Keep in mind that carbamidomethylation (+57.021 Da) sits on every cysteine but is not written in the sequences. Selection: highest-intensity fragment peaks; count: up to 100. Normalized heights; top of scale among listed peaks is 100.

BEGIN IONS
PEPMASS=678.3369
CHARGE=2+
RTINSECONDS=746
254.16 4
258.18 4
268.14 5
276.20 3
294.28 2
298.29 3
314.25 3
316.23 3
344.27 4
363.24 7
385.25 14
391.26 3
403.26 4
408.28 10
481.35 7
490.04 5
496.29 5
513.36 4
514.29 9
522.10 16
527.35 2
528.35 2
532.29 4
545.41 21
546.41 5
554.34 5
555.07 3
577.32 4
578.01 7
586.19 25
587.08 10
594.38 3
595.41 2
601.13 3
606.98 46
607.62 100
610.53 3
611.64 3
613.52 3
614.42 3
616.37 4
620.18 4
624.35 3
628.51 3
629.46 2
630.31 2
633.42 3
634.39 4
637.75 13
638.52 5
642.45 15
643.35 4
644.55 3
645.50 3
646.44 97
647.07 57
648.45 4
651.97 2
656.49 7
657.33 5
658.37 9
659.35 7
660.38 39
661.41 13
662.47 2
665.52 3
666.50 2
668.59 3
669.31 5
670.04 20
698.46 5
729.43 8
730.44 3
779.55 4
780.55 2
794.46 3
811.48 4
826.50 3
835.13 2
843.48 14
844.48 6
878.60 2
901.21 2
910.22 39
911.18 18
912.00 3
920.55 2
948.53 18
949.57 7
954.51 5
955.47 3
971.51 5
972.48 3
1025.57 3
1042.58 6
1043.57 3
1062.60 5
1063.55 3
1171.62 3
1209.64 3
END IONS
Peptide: ALEAQNALHNM[Oxidation]K
Estimated confidence: very high
Elemental formula: C56H94N18O19S; Monoisotopic mass: 1354.6663 Da; Precursor error: -5.2 ppm; Intensity explained: 26%; Backbone bonds with an ion: 10 of 11; From protein: CUGBP Elav-like family member 1 (CELF1, Q92879); Termini: one end was not made by the enzyme
Explained peaks: 276.20 -> y2-H2O, 294.28 -> y2, 314.25 -> b3, 385.25 -> b4, 391.26 -> y3-NH3, 408.28 -> y3, 496.29 -> b5-NH3, 513.36 -> b5, 522.10 -> y9 2+, 545.41 -> y4, 546.41 -> y4 M+1, 586.19 -> y10 2+, 658.37 -> y5, 698.46 -> b7, 729.43 -> y6, 730.44 -> y6 M+1, 794.46 -> b8-NH3, 811.48 -> b8, 843.48 -> y7, 844.48 -> y7 M+1, 948.53 -> b9, 949.57 -> b9 M+1, 954.51 -> y8-NH3, 955.47 -> y8-NH3 M+1, 971.51 -> y8, 972.48 -> y8 M+1, 1025.57 -> y9-NH3, 1042.58 -> y9, 1043.57 -> y9 M+1, 1062.60 -> b10, 1063.55 -> b10 M+1, 1171.62 -> y10, 1209.64 -> b11

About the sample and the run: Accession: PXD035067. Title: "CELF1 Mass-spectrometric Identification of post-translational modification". Organism(s): Homo sapiens. The study asks how phosphorylation controls the stability of the RNA-binding protein CELF1 during epithelial-to-mesenchymal transition of breast epithelial cells. GFP-tagged CELF1 was expressed in MCF-10A cells treated with TGF-beta and the proteasome inhibitor MG-132, pulled down with GFP-trap, gel-purified and digested separately with trypsin or chymotrypsin to map post-translational modification sites. Sample conditions: strain: MCF-10A; material: cells, GFP-CELF1 immunoprecipitate gel band; genotype: overexpression of GFP-tagged wild-type CELF1; extract: trypsin digest. Protease for the digest: trypsin. The peptide ions were fragmented by CID; the mass spectrometer was Orbitrap Fusion Lumos. Fragments were measured at unit resolution, so match them within 0.5 m/z.